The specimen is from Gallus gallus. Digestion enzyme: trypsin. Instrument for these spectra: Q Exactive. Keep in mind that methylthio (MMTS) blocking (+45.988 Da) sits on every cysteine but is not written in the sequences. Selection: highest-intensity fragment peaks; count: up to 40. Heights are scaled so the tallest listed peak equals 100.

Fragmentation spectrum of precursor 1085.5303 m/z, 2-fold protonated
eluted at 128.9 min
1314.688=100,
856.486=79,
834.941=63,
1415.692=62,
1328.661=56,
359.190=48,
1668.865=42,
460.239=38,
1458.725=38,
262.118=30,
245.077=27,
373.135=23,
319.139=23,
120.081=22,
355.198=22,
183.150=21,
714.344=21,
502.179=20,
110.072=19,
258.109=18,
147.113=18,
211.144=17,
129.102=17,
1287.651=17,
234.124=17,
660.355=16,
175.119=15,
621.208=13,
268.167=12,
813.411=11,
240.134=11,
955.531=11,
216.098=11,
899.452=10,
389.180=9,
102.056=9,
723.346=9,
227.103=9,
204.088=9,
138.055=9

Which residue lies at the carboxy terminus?
Lysine, written K.

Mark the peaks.
147.113 = y1 +K, 359.190 = y3 +PD, 460.239 = y4 +T, 660.355 = y6 +SI, 856.486 = y8 +PV, 955.531 = y9 +V, 1314.688 = y12 +PFD, 1458.725 = y14 +GS, 1668.865 = y16 +PL, 834.941 = y16++, 899.452 = y17++ +E, 245.077 = b2 +DE, 373.135 = b4 +AG, 502.179 = b5 +E, 129.102 = y1-H2O, 183.150 = internal PL-CO, 211.144 = internal PL, 227.103 = internal EP, 258.109 = internal EAG, 268.167 = internal PLG, 355.198 = internal PLGS, 389.180 = internal GSPF, 102.056 = Imm-E, 120.081 = Imm-F

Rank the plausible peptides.
DEAGEPLGSPFDVPVSITPDK (confident, 99%)

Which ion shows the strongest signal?
For m/z 1314.688, the assignment is y12: the last 12 residues (PFDVPVSITPDK), charge 1+.